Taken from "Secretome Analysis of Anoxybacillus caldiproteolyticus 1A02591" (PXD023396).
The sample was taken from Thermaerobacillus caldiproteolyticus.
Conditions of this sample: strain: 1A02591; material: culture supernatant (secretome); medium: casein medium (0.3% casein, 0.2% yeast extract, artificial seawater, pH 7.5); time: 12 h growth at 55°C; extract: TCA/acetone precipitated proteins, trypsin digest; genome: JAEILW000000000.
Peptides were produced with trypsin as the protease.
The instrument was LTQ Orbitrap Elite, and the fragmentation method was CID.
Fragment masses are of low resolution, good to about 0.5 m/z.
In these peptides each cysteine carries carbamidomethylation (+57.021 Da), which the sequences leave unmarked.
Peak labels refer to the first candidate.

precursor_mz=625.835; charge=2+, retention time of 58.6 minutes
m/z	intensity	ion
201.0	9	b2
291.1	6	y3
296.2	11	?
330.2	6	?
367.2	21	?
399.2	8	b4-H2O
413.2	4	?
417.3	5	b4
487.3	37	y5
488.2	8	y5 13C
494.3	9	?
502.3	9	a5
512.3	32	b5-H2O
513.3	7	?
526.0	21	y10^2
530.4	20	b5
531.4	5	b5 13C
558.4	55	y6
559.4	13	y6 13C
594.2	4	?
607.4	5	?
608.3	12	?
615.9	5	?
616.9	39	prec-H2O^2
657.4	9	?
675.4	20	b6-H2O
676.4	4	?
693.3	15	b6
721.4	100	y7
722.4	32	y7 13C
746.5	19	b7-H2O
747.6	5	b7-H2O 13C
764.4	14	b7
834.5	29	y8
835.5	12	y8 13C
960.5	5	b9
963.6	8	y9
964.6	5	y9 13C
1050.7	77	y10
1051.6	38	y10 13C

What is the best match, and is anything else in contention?
#1 TVSELYAPVSGK (prob. 99%)